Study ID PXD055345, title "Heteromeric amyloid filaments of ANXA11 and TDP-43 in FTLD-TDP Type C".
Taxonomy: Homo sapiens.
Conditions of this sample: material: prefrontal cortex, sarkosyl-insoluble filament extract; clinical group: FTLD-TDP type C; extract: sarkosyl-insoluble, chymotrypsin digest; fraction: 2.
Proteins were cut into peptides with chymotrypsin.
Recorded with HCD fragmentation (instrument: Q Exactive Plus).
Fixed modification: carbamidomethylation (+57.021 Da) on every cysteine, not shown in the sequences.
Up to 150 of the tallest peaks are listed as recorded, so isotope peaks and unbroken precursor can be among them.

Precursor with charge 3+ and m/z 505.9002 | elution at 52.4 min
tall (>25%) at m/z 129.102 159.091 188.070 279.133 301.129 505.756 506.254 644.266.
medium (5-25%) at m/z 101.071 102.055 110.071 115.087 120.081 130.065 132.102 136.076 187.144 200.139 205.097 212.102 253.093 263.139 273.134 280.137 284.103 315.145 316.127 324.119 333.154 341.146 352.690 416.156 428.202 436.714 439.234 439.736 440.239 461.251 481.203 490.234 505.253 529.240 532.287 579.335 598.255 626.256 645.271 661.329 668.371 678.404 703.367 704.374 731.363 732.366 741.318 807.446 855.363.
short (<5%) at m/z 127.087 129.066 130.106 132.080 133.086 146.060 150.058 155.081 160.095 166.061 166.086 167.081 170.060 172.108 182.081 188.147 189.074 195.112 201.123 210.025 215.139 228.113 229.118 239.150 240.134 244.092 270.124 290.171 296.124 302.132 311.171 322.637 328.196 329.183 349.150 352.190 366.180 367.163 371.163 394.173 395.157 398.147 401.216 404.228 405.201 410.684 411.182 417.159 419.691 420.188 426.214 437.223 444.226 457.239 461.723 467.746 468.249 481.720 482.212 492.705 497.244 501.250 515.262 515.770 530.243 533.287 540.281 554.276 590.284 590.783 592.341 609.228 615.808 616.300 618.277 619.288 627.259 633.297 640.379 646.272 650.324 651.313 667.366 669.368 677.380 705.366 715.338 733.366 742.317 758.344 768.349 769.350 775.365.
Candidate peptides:
1. YHDLDPNEAKQW (99%)
PTMs: none
Elemental formula: C68H94N18O22
Monoisotopic mass: 1514.6790 Da
Precursor error: -0.2 ppm
Share of listed intensity explained: 37%
Cleavages seen: 10 of 11
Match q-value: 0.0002
Protein's organism: Homo sapiens
Neutral mass: 1514.679 Da
Residues the ladder does not order: Y1-H2
Ions assigned:
- 205.097: y1
- 333.154: y2
- 461.251: y3
- 532.287: y4
- 661.329: y5
- 775.365: y6
- 436.714: y7(2+)
- 301.129: b2
- 416.156: b3
- 529.240: b4
- 644.266: b5
- 322.637: b5(2+)
- 741.318: b6
- 371.163: b6(2+)
- 855.363: b7
- 492.705: b8(2+)
- 315.145: y2-H2O
- 316.127: y2-NH3
- 444.226: y3-NH3
- 515.262: y4-NH3
- 758.344: y6-NH3
- 428.202: y7-NH3(2+)
- 398.147: b3-H2O
- 626.256: b5-H2O
- 273.134: a2
- 311.171: internal EAK-H2O
- 328.196: internal AKQ
- 329.183: internal EAK
- 341.146: internal PNE
- 366.180: internal HDL
- 457.239: internal EAKQ
- 481.203: internal HDLD
- 101.071: Imm-Q
- 102.055: Imm-E
- 110.071: Imm-H
- 136.076: Imm-Y
- 159.091: Imm-W
- 160.095: Imm-W isotope
- 302.132: b2 isotope
- 417.159: b3 isotope
- 530.243: b4 isotope
- 533.287: y4 isotope
- 627.259: b5-H2O isotope
- 645.271: b5 isotope
- 646.272: b5 2nd isotope
- 742.317: b6 isotope